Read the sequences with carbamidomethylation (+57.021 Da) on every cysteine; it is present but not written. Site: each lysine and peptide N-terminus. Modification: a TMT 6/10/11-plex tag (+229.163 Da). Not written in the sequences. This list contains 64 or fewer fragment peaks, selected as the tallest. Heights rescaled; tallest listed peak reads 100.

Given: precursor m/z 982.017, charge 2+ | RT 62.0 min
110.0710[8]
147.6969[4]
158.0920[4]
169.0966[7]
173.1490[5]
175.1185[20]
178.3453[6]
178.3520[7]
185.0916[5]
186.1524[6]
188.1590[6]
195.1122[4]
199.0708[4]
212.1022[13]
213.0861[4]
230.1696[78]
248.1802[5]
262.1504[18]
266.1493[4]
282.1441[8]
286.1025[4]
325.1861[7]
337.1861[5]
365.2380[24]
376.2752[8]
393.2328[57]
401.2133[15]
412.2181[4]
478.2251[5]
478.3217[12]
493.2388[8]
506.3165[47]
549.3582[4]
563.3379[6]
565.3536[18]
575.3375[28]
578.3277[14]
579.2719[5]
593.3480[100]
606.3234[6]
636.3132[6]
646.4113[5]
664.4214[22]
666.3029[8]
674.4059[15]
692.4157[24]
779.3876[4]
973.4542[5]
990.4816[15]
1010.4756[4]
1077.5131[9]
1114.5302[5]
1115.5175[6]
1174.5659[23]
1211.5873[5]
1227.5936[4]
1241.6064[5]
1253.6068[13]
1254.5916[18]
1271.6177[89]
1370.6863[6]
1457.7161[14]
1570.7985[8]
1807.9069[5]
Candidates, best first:
* YLSVPPSPNISTSESR - 99%
Chemical formula: C83[13C]4H140N21[15N]O29 | Share of listed intensity explained: 83% | Backbone bonds with an ion: 13 of 15 | Source protein: Death-inducer obliterator 1 (DIDO1, Q9BTC0) | Location: 1024-1039 | Residues the ladder does not order: P8-N9, S13-E14
Peak annotations: 593.3480 is b(3) | 1271.6177 is y(12) | 230.1696 is intact tag | 393.2328 is b(1) | 506.3165 is b(2) | 575.3375 is b(3)-H2O | 365.2380 is a(1) | 692.4157 is b(4) | 1174.5659 is y(11) | 664.4214 is a(4) | 175.1185 is y(1) | 565.3536 is a(3) | 1254.5916 is y(12)-NH3 | 262.1504 is y(2) | 674.4059 is b(4)-H2O | 990.4816 is y(9) | 1457.7161 is y(14) | 212.1022 is int(PN) | 1253.6068 is y(12)-H2O | 478.3217 is a(2) | 1077.5131 is y(10) | 666.3029 is y(6) | 282.1441 is int(PPS) | 1570.7985 is y(15) | 493.2388 is int(PPSPN) | 325.1861 is int(PNI) | 1370.6863 is y(13) | 606.3234 is int(PPSPNI) | 636.3132 is y(12)²⁺ | 973.4542 is y(9)-NH3 | 185.0916 is int(PS) | 579.2719 is y(5) | 478.2251 is y(4) | 412.2181 is int(SPNI) | 158.0920 is y(1)-NH3 | 779.3876 is y(7) | 195.1122 is int(PP)

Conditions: Species in the dataset: Homo sapiens and Mus musculus. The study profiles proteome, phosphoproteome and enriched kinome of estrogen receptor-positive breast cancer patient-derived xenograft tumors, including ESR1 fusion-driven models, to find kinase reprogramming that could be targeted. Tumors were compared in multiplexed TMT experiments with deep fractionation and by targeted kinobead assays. Cryo-pulverized tumors lysed in 8M urea, LysC/trypsin digested, TMT11 labelled, high-pH RP fractionated (96 to 25 fractions); Fe-NTA phosphopeptide enrichment; Easy-nLC 1200 with Orbitrap Fusion Lumos, HCD. Recorded for this sample: material: patient-derived xenograft tumor; clinical group: ER-positive breast cancer; fraction: 04. The protein sample was treated with trypsin for digestion. The peptide ions were fragmented by HCD.